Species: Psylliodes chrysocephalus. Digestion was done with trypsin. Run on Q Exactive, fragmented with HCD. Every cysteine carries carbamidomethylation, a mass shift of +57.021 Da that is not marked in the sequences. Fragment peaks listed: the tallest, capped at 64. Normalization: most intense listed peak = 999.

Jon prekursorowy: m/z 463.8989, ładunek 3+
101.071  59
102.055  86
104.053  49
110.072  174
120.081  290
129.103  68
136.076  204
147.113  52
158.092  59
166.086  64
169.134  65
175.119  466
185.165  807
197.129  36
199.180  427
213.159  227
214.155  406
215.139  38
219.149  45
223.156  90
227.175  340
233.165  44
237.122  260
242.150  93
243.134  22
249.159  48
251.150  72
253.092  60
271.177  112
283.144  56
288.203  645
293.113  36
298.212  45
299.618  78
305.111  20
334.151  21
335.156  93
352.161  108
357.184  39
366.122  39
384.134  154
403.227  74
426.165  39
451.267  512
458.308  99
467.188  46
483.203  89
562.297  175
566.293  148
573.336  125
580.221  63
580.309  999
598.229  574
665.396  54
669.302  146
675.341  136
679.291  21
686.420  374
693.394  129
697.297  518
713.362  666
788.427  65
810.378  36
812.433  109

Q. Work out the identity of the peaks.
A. 175.12 (y1 +R) | 288.20 (y2 +L) | 451.27 (y3 +Y) | 580.31 (y4 +E) | 693.39 (y5 +I) | 384.13 (b3 +MDH) | 483.20 (b4 +V) | 598.23 (b5 +D) | 299.62 (b5++) | 697.30 (b6 +V) | 810.38 (b7 +I) | 158.09 (y1-NH3) | 271.18 (y2-NH3) | 562.30 (y4-H2O) | 366.12 (b3-H2O) | 580.22 (b5-H2O) | 679.29 (b6-H2O) | 669.30 (a6) | 185.17 (internal-VI-CO) | 213.16 (internal-VI) | 215.14 (internal-IE-CO) | 243.13 (internal-IE) | 253.09 (internal-DH) | 293.11 (internal-EY) | 352.16 (internal-DHV) | 467.19 (internal-DHVD) | 102.06 (imm(E)) | 104.05 (imm(M)) | 110.07 (imm(H)) | 136.08 (imm(Y))

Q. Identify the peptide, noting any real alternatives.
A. MDHVDVIEYLR
Confidence in the match: 99%

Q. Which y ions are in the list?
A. y1, y2, y3, y4 and y5.

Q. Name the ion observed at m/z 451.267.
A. The identity of the m/z 451.267 peak is y3: the last 3 residues (YLR), charge 1+.